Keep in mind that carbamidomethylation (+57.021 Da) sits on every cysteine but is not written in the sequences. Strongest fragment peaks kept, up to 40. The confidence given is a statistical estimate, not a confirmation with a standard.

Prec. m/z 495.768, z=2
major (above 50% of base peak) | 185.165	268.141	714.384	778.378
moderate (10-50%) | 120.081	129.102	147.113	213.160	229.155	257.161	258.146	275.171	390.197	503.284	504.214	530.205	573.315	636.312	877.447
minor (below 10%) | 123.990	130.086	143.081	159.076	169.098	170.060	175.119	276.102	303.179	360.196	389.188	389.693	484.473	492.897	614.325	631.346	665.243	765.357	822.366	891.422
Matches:
* LVM[+15.9949]QLDQK	near certain, 99%
Cleavages seen: 7 of 7
From protein: Gonadal protein gdl (LOC113502542, A0A7E5WGW3)
Taxon: Trichoplusia ni
Order taken from the database: none
Peak identities:
  129.102 y1-H2O
  130.086 y1-NH3
  147.113 y1
  185.165 a2
  213.160 b2
  257.161 y2-H2O
  258.146 y2-NH3
  275.171 y2
  276.102 internal M[+15.9949]Q
  360.196 b3
  389.188 internal M[+15.9949]QL
  389.693 y6^2
  390.197 y3
  503.284 y4
  504.214 internal M[+15.9949]QLD
  631.346 y5
  714.384 y6-CH4SO
  778.378 y6
  877.447 y7

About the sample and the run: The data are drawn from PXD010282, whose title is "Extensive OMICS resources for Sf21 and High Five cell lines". Species in the dataset: Spodoptera frugiperda and Trichoplusia ni. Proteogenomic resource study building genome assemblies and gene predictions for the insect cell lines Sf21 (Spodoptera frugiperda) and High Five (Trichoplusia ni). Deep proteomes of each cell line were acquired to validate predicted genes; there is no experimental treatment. Conditions of this sample: strain: High Five; material: cells; extract: tryptic peptides, high pH reversed-phase prefractionated; method: MaxQuant Andromeda peak list, HCD FTMS. Cleavage enzyme: trypsin. Fragments with a clear isotope pattern were recalculated as singly charged ions.